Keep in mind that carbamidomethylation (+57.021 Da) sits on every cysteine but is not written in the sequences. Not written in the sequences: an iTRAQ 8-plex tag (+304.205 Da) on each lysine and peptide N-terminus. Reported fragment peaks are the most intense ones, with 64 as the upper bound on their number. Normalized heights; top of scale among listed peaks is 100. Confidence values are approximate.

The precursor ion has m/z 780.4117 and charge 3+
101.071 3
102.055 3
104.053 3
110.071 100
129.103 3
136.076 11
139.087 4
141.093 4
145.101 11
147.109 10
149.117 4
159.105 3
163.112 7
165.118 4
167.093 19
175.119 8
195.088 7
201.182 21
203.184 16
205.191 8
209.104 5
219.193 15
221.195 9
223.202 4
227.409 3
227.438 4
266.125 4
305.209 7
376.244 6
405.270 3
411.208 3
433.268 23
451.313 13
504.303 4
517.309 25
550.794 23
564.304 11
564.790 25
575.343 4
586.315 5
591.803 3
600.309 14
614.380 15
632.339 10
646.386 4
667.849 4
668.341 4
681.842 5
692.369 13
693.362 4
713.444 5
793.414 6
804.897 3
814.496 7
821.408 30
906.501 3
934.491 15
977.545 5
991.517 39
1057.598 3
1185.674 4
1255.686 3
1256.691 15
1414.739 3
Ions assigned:
451.313: y1
614.380: y2
713.444: y3
814.496: y4
977.545: y5
433.268: b1
564.304: b2
692.369: b3
821.408: b4
934.491: b5
991.517: b6
564.790: b7(2+)
600.309: b8(2+)
681.842: b9(2+)
591.803: b8-17(2+)
804.897: b11-18(2+)
405.270: a1
793.414: a4
906.501: a5
167.093: internal GH-28
195.088: internal GH
209.104: internal HA
266.125: internal GHA
101.071: Q immonium
102.055: E immonium
104.053: M immonium
110.071: H immonium
136.076: Y immonium
305.209: intact tag
Putative peptide: QMQEIGHAYYTVYK, 99%
Modified residues: only the fixed ones
Precursor mass error: -4.6 ppm
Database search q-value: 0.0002
Measured neutral mass: 2338.213 Da

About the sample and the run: The biological material was derived from Capra hircus. Experimental condition: strain: Anhui white goat; material: ovary; itraq mix: prepubertal and pubertal ovaries. Cleavage enzyme: trypsin. MS/MS acquired on Q Exactive HF.